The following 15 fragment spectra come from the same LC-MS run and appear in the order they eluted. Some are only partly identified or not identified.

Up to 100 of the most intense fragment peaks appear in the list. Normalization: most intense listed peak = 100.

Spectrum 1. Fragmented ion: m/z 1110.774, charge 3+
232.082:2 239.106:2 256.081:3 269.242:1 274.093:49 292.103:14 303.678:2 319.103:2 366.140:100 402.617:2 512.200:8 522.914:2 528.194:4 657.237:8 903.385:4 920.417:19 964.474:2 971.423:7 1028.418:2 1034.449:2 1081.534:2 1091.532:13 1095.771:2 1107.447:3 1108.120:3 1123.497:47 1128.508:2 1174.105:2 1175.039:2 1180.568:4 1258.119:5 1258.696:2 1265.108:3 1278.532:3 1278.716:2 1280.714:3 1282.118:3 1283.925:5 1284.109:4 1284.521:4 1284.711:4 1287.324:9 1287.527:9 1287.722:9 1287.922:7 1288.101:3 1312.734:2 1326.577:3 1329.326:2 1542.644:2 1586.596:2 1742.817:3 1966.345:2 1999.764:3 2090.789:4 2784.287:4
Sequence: no confident match
Neutral mass: 3329.300 Da

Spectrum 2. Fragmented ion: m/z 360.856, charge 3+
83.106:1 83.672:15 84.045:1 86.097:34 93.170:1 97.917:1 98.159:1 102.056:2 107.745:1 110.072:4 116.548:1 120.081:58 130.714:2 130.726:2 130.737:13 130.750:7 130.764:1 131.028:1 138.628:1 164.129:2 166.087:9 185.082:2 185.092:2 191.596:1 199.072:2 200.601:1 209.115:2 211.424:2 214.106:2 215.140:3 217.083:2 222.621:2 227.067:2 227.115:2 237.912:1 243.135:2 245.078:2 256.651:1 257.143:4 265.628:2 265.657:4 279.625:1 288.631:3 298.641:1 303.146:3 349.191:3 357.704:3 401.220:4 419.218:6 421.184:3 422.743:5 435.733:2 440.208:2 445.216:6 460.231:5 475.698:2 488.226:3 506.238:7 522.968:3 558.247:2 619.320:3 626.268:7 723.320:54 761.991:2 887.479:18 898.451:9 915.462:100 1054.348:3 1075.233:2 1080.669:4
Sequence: unassigned
Neutral mass: 1079.546 Da

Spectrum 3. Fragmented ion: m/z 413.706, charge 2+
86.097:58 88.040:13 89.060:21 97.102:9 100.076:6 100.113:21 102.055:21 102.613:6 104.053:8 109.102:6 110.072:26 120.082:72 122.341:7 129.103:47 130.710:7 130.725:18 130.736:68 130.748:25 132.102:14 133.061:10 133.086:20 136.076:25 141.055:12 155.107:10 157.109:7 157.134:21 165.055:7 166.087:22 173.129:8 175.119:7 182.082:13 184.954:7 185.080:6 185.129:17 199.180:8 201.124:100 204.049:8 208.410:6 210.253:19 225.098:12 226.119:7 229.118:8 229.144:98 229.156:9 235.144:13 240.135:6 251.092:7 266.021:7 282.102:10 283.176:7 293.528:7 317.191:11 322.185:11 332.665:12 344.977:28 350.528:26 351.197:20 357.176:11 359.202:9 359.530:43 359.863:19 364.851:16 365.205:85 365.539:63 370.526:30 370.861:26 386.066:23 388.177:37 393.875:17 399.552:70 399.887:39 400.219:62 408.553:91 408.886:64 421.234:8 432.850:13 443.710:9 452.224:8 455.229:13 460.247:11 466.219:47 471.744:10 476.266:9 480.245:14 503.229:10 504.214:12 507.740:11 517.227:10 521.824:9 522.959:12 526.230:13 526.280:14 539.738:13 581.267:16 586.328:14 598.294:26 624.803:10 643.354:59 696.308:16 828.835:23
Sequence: no reliable match
Neutral mass: 825.397 Da

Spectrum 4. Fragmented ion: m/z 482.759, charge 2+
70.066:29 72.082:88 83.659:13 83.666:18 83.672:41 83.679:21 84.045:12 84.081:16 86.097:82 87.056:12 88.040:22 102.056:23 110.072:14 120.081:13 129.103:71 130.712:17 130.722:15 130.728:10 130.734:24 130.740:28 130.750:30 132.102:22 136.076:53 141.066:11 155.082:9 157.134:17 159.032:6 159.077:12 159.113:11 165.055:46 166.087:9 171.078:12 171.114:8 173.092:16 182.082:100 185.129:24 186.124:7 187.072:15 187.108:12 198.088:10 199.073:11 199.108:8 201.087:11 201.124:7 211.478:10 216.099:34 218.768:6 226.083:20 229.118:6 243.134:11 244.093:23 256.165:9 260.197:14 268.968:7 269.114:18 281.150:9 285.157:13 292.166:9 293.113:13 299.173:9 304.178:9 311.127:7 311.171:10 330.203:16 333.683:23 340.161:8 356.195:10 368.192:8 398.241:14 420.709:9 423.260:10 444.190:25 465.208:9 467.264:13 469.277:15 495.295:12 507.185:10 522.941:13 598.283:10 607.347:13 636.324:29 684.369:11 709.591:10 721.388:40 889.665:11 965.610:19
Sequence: AVNALQSVY (0.90)
Modifications: none
Calculated monoisotopic mass: 963.5025 Da
Neutral mass: 963.503 Da
Peak labels: 182.082 = y1; 281.150 = y2; 171.114 = b2; 285.157 = b3; 356.195 = b4; 469.277 = b5; 684.369 = b7; 299.173 = int. NAL; 398.241 = int. VNAL; 72.082 = imm(V); 84.045 = imm(Q-17); 86.097 = imm(L/I); 87.056 = imm(N); 136.076 = imm(Y)

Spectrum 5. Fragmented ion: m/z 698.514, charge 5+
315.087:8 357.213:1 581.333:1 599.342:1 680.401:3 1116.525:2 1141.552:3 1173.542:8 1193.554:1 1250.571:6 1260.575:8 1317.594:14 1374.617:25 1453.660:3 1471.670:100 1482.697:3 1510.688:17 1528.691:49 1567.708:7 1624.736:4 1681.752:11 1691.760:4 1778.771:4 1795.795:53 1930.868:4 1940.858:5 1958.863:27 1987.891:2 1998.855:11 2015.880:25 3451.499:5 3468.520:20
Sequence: not identified
Neutral mass: 3487.534 Da

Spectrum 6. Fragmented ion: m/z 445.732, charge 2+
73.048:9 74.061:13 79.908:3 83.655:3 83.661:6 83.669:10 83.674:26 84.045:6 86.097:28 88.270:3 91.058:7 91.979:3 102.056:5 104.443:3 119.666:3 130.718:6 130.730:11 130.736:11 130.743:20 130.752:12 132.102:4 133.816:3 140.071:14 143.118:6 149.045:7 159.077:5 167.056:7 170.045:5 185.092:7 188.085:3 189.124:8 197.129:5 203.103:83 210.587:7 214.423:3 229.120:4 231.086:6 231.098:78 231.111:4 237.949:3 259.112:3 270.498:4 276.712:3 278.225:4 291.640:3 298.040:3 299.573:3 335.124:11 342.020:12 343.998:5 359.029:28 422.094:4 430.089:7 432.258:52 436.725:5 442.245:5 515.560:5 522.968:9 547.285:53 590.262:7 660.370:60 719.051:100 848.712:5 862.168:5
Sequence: no confident match
Neutral mass: 889.449 Da

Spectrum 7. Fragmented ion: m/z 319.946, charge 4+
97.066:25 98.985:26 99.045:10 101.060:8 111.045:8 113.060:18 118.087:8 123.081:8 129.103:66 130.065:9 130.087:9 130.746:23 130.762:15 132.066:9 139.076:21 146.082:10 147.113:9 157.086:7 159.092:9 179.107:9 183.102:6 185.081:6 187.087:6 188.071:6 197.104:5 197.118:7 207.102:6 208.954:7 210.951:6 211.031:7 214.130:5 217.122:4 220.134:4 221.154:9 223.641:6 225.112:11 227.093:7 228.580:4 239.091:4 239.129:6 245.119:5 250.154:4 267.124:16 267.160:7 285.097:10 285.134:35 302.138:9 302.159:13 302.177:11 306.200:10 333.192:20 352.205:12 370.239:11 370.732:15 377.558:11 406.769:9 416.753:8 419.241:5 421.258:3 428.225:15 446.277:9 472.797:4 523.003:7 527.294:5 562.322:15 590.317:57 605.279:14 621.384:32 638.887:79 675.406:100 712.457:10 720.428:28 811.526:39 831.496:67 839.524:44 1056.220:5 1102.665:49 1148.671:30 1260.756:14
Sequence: RRYNIKLWK (0.95)
Modifications: none
Calculated monoisotopic mass: 1275.7564 Da
Neutral mass: 1275.755 Da
Peak labels: 147.113 = y1; 333.192 = y2; 446.277 = y3; 223.641 = y3^2+; 590.317 = b4; 352.205 = b5^2+; 831.496 = b6; 472.797 = b7^2+; 377.558 = b8^3+; 129.103 = y1-18; 130.087 = y1-17; 562.322 = a4; 638.887 = precursor^2+; 159.092 = imm(W)

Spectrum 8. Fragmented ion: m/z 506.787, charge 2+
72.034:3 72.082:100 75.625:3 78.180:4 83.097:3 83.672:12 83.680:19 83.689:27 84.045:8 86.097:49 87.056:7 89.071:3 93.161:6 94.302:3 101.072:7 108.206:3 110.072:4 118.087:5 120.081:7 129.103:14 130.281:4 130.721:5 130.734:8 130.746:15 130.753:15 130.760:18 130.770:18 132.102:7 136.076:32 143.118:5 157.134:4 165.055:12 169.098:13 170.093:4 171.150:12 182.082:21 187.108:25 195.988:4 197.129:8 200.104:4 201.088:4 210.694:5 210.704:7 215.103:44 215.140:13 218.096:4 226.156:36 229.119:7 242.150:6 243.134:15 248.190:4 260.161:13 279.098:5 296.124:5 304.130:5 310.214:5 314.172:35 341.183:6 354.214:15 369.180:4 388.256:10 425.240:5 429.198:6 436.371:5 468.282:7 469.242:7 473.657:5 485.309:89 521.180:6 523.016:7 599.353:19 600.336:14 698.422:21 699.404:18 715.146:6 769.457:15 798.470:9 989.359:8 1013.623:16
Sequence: VDVVDPKQL (0.99)
Modifications: none
Calculated monoisotopic mass: 1011.5601 Da
Neutral mass: 1011.559 Da
Peak labels: 132.102 = y1; 260.161 = y2; 388.256 = y3; 485.309 = y4; 600.336 = y5; 699.404 = y6; 798.470 = y7; 215.103 = b2; 314.172 = b3; 242.150 = y2-18; 243.134 = y2-17; 468.282 = y4-17; 187.108 = a2; 226.156 = int. PK; 341.183 = int. DPK; 354.214 = int. PKQ; 429.198 = int. DVVD; 469.242 = int. DPKQ; 72.082 = imm(V); 84.045 = imm(Q-17); 86.097 = imm(L/I); 101.072 = imm(Q)

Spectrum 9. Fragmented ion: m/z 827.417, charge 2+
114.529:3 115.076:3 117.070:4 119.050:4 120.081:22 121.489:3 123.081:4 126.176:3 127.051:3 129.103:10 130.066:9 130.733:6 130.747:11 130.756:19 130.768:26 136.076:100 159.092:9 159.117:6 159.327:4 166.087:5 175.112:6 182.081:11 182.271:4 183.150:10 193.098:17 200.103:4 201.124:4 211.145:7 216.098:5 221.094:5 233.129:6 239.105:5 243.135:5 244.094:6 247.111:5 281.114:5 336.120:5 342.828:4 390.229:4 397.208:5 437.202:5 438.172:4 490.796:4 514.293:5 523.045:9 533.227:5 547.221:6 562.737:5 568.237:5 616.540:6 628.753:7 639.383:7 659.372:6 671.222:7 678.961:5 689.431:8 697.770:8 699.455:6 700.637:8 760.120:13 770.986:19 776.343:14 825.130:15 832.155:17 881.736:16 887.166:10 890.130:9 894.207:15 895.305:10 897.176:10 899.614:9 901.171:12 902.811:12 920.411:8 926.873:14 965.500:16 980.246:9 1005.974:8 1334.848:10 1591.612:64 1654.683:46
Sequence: unassigned
Neutral mass: 1652.819 Da

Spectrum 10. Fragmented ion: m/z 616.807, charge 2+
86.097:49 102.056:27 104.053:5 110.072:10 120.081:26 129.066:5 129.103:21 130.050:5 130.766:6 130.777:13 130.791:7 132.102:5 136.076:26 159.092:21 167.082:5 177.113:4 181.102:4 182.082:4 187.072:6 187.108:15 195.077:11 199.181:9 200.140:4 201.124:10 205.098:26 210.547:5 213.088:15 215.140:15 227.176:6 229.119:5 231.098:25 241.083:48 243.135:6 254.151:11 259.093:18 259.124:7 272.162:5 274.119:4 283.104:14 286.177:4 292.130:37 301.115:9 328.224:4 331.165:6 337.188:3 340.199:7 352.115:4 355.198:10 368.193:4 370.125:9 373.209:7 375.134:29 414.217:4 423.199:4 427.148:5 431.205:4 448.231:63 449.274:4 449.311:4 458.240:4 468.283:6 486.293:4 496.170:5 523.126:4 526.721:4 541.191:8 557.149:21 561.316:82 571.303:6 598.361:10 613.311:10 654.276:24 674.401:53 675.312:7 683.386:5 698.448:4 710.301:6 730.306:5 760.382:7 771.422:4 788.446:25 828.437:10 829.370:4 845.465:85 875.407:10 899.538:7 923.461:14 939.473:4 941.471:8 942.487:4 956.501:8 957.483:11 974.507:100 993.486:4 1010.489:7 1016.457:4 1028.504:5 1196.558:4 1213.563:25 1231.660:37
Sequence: unknown
Neutral mass: 1231.599 Da
Several fragments fit a peptide of similar m/z: EEEGNLLRSW (2+), giving 205.098 = y1; 259.093 = b2; 292.130 = y2; 448.231 = y3; 561.316 = y4; 674.401 = y5; 788.446 = y6; 845.465 = y7; 941.471 = b8; 974.507 = y8; 1028.504 = b9

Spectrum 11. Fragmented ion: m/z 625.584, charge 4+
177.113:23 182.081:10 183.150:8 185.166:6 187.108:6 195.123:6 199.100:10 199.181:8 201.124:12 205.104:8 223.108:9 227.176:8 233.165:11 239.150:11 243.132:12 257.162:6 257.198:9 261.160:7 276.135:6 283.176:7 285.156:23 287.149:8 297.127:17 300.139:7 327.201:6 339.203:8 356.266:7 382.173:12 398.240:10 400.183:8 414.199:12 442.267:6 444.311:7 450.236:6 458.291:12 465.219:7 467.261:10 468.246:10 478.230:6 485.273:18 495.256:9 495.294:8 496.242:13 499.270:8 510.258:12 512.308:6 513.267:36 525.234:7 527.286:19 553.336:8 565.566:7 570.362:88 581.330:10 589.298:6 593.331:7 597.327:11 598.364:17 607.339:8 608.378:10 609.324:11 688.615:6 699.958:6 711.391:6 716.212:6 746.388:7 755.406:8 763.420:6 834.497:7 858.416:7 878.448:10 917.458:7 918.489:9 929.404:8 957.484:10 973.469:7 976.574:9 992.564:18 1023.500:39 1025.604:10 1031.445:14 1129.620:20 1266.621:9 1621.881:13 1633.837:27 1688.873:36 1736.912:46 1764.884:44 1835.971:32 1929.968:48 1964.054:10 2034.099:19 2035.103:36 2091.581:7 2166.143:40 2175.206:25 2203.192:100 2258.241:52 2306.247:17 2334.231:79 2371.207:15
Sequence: KKVVDPFSKKDWYDVKAPAMF (0.95)
Modifications: none
Calculated monoisotopic mass: 2498.3032 Da
Neutral mass: 2498.307 Da
Peak labels: 297.127 = y2; 465.219 = y4; 763.420 = y7; 878.448 = y8; 1929.968 = y16; 2371.207 = y20; 257.198 = b2; 356.266 = b3; 570.362 = b5; 1621.881 = b13; 1736.912 = b14; 1835.971 = b15; 918.489 = b15^2+; 1964.054 = b16; 2035.103 = b17; 711.391 = b18^3+; 2203.192 = b19; 2334.231 = b20; 746.388 = y7-17; 1023.500 = y9-18; 553.336 = b5-17; 2175.206 = a19; 2306.247 = a20; 300.139 = int. PAM; 442.267 = int. KVVD

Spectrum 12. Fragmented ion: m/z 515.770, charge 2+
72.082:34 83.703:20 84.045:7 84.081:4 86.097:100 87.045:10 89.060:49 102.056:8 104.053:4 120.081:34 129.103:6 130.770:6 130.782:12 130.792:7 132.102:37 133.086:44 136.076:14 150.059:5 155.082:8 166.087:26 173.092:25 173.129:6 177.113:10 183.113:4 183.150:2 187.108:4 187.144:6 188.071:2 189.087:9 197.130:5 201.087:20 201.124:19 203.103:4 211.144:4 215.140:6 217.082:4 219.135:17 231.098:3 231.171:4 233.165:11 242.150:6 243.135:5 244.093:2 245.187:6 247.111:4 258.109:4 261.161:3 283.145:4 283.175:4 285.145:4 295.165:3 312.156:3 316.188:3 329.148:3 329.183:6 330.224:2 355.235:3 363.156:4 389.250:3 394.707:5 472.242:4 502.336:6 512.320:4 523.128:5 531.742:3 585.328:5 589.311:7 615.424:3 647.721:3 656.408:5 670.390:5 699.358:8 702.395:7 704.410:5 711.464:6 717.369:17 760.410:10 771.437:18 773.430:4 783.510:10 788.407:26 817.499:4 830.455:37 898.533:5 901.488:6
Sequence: AEGALRWDL (0.85)
Modifications: none
Calculated monoisotopic mass: 1029.5243 Da
Neutral mass: 1029.525 Da
Peak labels: 132.102 = y1; 589.311 = y4; 702.395 = y5; 773.430 = y6; 830.455 = y7; 201.087 = b2; 258.109 = b3; 329.148 = b4; 173.092 = a2; 242.150 = int. GAL; 84.045 = imm(E-18); 86.097 = imm(L/I); 102.056 = imm(E)

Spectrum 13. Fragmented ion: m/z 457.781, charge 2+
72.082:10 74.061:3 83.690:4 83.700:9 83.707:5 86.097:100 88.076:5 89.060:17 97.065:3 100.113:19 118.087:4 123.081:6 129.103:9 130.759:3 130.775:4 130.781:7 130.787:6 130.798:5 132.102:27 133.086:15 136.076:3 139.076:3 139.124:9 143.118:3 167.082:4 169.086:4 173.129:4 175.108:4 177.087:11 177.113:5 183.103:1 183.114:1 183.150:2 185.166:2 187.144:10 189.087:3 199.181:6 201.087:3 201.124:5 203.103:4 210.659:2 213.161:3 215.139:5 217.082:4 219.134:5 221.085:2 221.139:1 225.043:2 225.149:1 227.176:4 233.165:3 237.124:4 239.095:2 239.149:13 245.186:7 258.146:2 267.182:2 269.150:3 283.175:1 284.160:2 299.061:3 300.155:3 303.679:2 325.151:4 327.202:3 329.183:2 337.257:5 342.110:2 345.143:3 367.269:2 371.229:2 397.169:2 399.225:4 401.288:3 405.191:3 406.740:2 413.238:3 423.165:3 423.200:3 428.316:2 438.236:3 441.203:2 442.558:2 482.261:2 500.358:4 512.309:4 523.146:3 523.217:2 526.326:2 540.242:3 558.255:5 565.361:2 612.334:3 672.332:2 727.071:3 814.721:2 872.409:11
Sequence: AEVILGSII (0.80)
Neutral mass: 913.547 Da
Peak labels: 132.102 = y1; 245.186 = y2; 201.087 = b2; 300.155 = b3; 413.238 = b4; 526.326 = b5; 227.176 = y2-18; 371.229 = y4-18; 258.146 = int. LGS; 72.082 = imm(V); 86.097 = imm(L/I)

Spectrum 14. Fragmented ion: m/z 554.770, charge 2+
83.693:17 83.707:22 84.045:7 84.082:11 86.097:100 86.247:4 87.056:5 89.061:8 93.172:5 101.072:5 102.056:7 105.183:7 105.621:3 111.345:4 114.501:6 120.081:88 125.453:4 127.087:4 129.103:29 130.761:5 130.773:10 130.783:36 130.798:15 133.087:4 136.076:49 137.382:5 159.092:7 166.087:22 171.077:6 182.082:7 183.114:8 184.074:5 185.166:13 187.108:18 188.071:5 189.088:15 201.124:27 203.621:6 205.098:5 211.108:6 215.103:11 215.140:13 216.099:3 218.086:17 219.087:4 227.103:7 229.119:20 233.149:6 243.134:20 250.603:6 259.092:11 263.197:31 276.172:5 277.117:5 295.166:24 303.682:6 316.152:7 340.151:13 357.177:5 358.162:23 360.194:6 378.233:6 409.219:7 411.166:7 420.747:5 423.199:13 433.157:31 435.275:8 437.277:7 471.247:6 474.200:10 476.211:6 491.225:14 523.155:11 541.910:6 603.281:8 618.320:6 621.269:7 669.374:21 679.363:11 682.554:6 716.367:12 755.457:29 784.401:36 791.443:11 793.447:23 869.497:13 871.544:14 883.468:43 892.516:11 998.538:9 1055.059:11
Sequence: EEVIFPNNF (0.75)
Neutral mass: 1107.525 Da
Peak labels: 166.087 = y1; 491.225 = y4; 259.092 = b2; 358.162 = b3; 471.247 = b4; 618.320 = b5; 474.200 = y4-17; 621.269 = y5-17; 340.151 = b3-18; 102.056 = a1; 84.045 = imm(E-18); 86.097 = imm(L/I); 87.056 = imm(N); 120.081 = imm(F)

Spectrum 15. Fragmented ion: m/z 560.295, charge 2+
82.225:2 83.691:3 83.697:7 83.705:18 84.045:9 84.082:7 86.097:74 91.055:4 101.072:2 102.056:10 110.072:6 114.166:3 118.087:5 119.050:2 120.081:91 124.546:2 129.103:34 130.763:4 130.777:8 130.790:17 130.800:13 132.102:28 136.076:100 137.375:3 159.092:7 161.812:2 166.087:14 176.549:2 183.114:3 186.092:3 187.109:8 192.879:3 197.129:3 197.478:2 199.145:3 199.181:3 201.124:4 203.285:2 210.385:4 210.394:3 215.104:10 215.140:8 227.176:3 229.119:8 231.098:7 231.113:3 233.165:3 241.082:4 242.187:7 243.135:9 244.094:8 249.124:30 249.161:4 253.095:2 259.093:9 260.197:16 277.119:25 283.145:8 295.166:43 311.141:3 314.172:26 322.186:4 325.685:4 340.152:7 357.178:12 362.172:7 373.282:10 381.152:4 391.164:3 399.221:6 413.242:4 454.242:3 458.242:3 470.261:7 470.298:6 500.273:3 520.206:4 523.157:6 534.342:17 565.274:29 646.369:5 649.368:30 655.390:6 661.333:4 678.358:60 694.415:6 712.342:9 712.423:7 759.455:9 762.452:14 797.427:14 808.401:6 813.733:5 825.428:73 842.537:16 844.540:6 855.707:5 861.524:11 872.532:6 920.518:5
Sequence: ELANHLFYL (0.70)
Neutral mass: 1118.575 Da
Peak labels: 132.102 = y1; 295.166 = y2; 243.135 = b2; 314.172 = b3; 565.274 = b5; 678.358 = b6; 825.428 = b7; 661.333 = b6-17; 808.401 = b7-17; 102.056 = a1; 215.140 = a2; 797.427 = a7; 283.145 = int. FY-28; 311.141 = int. FY; 84.045 = imm(E-18); 86.097 = imm(L/I); 110.072 = imm(H); 120.081 = imm(F); 136.076 = imm(Y)
Apparently also in the isolation window: FENEIILKL (2+), giving 260.197 = y2; 277.119 = b2; 373.282 = y3; 391.164 = b3; 520.206 = b4; 842.537 = y7

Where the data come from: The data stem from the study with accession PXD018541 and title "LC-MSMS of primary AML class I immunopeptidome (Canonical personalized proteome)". The biological material was derived from Homo sapiens. Recorded for this sample: material: xenograft tumor from NSG mouse; clinical group: acute myeloid leukemia; extract: MHC class I peptides. Undigested sample; no protease applied. The data come from Q Exactive HF.